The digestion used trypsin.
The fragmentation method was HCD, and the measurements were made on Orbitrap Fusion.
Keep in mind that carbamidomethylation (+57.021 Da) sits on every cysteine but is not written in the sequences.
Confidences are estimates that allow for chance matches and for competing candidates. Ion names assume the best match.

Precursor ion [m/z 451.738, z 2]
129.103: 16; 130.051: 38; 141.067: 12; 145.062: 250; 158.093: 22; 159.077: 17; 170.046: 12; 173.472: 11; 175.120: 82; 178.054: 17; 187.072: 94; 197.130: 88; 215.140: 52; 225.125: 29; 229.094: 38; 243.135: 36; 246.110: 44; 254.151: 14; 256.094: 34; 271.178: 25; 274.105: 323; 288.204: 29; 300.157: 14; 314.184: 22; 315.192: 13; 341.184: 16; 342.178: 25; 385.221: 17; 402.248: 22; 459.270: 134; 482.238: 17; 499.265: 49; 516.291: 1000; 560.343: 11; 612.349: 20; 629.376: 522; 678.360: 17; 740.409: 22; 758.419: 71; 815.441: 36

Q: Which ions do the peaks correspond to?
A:
145.062 → b2
158.093 → y1-NH3
159.077 → GE-CO internal
175.120 → y1
187.072 → GE internal
215.140 → EL-CO internal
225.125 → EL-H2O internal
229.094 → GGN internal
243.135 → EL internal
246.110 → a3
256.094 → b3-H2O
271.178 → y2-NH3
274.105 → b3
288.204 → y2
300.157 → GEL internal
315.192 → y6++
342.178 → LGGN internal
385.221 → y3-NH3
402.248 → y3
459.270 → y4
499.265 → y5-NH3
516.291 → y5
612.349 → y6-NH3
629.376 → y6
740.409 → y7-H2O
758.419 → y7
815.441 → y8

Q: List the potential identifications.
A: SGELGGNLR (firm, 99%)